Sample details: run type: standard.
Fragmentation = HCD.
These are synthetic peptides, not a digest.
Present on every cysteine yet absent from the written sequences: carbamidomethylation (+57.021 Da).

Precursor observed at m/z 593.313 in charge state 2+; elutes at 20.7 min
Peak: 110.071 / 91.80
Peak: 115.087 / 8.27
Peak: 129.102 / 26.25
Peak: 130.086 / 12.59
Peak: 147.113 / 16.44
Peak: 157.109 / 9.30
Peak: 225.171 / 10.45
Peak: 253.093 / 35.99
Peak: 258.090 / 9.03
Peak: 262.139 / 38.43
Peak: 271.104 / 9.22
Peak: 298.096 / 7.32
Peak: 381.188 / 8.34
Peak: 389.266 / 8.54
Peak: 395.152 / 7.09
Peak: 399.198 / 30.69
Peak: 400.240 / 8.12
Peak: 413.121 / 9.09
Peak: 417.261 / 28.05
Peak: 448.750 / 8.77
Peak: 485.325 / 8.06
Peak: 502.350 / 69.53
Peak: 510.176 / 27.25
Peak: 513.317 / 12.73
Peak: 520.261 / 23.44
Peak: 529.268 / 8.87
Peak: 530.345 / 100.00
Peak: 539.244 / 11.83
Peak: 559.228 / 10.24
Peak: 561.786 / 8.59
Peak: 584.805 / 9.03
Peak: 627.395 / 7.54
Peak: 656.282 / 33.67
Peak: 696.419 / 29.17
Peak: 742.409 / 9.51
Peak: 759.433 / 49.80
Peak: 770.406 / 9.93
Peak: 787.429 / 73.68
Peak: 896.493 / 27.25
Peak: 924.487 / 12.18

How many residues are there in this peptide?
Its length is 9 residues.

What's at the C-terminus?
That is lysine (K).

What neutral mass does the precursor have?
Mass (neutral) 1184.611 Da, computed as (m/z − 1.00728) × 2.

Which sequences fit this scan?
1) RIFIPCHDK - 0.99

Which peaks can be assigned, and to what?
147.11 y1, 262.14 y2, 399.20 y3, 559.23 y4, 656.28 y5, 417.26 b3, 530.35 b4, 627.40 b5, 787.43 b6, 924.49 b7, 520.26 b8^2, 129.10 y1-H2O, 130.09 y1-NH3, 381.19 y3-H2O, 513.32 b4-NH3, 770.41 b6-NH3, 389.27 a3, 502.35 a4, 759.43 a6, 896.49 a7, 584.81 prec-NH3^2, 253.09 internal HD, 258.09 internal PC, 298.10 internal CH, 395.15 internal PCH, 413.12 internal CHD, 510.18 internal PCHD, 110.07 imm H

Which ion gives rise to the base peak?
m/z 530.345 is assigned as b4, that is, the first 4 residues (RIFI), charge 1+.

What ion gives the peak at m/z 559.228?
That peak, m/z 559.228, is y4: the last 4 residues (CHDK), charge 1+.

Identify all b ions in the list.
b3, b4, b5, b6, b7 and b8.

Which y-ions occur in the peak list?
y1, y2, y3, y4 and y5.